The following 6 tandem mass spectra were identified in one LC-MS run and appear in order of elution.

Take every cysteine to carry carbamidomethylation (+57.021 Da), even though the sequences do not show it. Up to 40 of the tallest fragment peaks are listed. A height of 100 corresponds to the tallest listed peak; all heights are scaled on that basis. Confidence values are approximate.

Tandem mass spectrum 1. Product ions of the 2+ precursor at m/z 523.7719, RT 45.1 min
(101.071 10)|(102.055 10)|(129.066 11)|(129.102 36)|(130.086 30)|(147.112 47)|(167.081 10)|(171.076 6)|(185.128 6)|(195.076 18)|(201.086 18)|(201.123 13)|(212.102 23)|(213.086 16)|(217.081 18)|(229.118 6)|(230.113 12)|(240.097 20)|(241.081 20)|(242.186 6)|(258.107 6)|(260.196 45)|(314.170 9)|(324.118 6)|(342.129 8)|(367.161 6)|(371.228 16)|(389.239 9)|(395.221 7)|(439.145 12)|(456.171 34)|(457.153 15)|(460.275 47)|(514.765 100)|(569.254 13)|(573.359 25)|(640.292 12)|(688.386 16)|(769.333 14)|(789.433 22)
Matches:
1) QETDIAELK, probability 0.99
Peak identities:
mz,ion
101.071,a1
102.055,E immonium
129.102,y1-H2O
130.086,y1-NH3
147.112,y1
185.128,IA internal
201.086,AE internal
201.123,DI-CO internal
217.081,TD internal
229.118,DI internal
230.113,a2
240.097,b2-H2O
241.081,b2-NH3
242.186,y2-H2O
258.107,b2
260.196,y2
314.170,IAE internal
342.129,b3-NH3
371.228,y3-H2O
389.239,y3
395.221,y7 2+
456.171,b4-H2O
457.153,b4-NH3
460.275,y4
514.765,precursor-H2O 2+
569.254,b5-H2O
573.359,y5
640.292,b6-H2O
688.386,y6
769.333,b7-H2O
789.433,y7

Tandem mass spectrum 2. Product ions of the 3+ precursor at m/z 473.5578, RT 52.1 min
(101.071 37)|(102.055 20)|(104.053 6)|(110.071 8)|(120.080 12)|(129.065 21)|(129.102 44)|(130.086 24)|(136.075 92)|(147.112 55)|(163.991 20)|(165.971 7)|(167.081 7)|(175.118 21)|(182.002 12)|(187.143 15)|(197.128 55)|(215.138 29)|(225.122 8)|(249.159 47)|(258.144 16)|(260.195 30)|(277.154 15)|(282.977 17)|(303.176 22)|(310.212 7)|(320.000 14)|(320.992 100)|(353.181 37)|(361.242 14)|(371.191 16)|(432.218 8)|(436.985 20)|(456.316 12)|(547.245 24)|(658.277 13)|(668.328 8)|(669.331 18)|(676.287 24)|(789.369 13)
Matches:
1) ELQMQIEDEQR, probability 0.99
Peak identities:
mz,ion
101.071,Q immonium
102.055,a1
104.053,M immonium
175.118,y1
215.138,a2
225.122,b2-H2O
303.176,y2
353.181,b3-H2O
371.191,b3
432.218,y3
547.245,y4
658.277,y5-H2O
676.287,y5
789.369,y6

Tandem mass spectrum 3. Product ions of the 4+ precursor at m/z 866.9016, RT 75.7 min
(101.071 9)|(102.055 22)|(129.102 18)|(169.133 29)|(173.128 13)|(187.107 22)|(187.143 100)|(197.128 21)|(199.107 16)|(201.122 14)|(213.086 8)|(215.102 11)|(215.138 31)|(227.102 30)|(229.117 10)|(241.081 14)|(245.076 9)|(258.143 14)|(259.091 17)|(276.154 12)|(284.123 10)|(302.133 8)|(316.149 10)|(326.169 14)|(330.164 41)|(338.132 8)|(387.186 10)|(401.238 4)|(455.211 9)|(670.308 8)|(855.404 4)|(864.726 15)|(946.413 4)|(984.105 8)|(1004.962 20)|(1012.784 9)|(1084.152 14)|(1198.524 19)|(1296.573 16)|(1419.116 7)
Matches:
1) TIDVSLDEPVEEEPEIEEEDKDKEYVEEK, probability 0.90
Peak identities:
mz,ion
102.055,E immonium
129.102,y1-H2O
173.128,SL-CO internal
187.107,VS internal
187.143,a2
197.128,b2-H2O
199.107,EP-CO internal
201.122,SL internal
215.102,DV internal
215.138,b2
227.102,EP internal
229.117,ID internal
241.081,EE-H2O internal
245.076,DE internal
258.143,y2-H2O
259.091,EE internal
276.154,y2
284.123,DVS-H2O internal
302.133,DVS internal
316.149,SLD internal
326.169,EPV internal
330.164,b3
387.186,y3-H2O
455.211,LDEP internal
670.308,y16 3+
855.404,b8-H2O
864.726,y21 3+
1004.962,y16 2+
1012.784,y25 3+
1084.152,y27 3+
1198.524,y19 2+
1296.573,y21 2+

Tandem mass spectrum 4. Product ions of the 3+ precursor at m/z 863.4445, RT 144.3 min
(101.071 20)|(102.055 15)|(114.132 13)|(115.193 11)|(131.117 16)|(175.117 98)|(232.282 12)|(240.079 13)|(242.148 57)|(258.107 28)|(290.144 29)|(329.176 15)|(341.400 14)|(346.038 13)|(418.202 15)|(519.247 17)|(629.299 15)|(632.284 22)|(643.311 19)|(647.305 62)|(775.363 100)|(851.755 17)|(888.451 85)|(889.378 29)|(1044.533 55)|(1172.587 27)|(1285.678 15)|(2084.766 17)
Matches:
1) SSEQSLQELTSLIQGVLQQTQDR, probability 0.99
Peak identities:
mz,ion
101.071,Q immonium
102.055,E immonium
175.117,y1
242.148,LQ internal
258.107,EQ internal
290.144,y2
418.202,y3
519.247,y4
629.299,y5-H2O
632.284,b6
647.305,y5
775.363,y6
888.451,y7
889.378,b8
1044.533,y9
1172.587,y10
1285.678,y11

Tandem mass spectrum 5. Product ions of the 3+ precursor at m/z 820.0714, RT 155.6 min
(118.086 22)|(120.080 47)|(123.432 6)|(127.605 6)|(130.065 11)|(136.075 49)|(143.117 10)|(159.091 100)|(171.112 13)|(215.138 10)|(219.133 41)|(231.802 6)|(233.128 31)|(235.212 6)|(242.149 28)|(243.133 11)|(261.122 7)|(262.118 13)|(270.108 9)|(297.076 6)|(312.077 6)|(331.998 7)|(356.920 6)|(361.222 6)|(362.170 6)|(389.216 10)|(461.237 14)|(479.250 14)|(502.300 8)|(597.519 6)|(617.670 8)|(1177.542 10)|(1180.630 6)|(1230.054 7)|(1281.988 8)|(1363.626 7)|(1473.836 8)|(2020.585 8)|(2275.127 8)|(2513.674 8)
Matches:
1) GLAFIQDPDGYWIEIFNPYTV, probability 0.90
Peak identities:
mz,ion
118.086,y1
120.080,F immonium
136.075,Y immonium
143.117,a2
159.091,W immonium
171.112,b2
215.138,IE-CO internal
219.133,y2
233.128,PY-CO internal
242.149,b3
243.133,IE internal
261.122,PY internal
262.118,FN internal
270.108,PDG internal
361.222,a4
362.170,PYT internal
389.216,b4
461.237,y4-H2O
479.250,y4
502.300,b5
1177.542,b11
1363.626,b12

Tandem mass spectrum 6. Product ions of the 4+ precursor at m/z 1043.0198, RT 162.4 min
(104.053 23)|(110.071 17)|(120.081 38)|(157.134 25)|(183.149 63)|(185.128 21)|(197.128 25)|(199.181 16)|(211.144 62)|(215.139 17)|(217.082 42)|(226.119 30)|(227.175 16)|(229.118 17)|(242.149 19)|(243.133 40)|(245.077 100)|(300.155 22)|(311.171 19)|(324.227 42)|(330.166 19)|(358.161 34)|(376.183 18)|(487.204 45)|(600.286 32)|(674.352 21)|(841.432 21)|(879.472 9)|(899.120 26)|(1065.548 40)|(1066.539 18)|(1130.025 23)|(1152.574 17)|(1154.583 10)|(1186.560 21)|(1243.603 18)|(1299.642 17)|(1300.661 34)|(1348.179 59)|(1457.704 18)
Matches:
1) DEIEIQLSSLQSMPILISDEITLSELEHQLCDINDK, probability 0.90
Peak identities:
mz,ion
104.053,M immonium
110.071,H immonium
183.149,PI-CO internal
197.128,IT-H2O internal
199.181,IL-CO internal
211.144,PI internal
215.139,IT internal
217.082,a2
227.175,IL internal
229.118,DI internal
242.149,IQ internal
243.133,EI internal
245.077,b2
324.227,PIL internal
330.166,a3
358.161,b3
376.183,y3
487.204,b4
600.286,b5
841.432,b7
899.120,y23 3+
1130.025,y19 2+
1186.560,y20 2+
1299.642,y22 2+
1348.179,y23 2+

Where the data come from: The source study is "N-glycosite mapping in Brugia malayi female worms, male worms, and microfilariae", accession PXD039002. Sample from Brugia malayi. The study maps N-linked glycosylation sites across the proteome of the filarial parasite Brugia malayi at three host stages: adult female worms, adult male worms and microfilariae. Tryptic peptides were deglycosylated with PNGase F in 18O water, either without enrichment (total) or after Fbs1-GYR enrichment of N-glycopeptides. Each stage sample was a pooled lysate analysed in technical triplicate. Conditions of this sample: material: whole worms; time: adult female; treatment: PNGase F deglycosylation in 18O water; extract: total tryptic peptides (no enrichment). Cleaved with trypsin. Note that the data were acquired on Q Exactive with HCD fragmentation.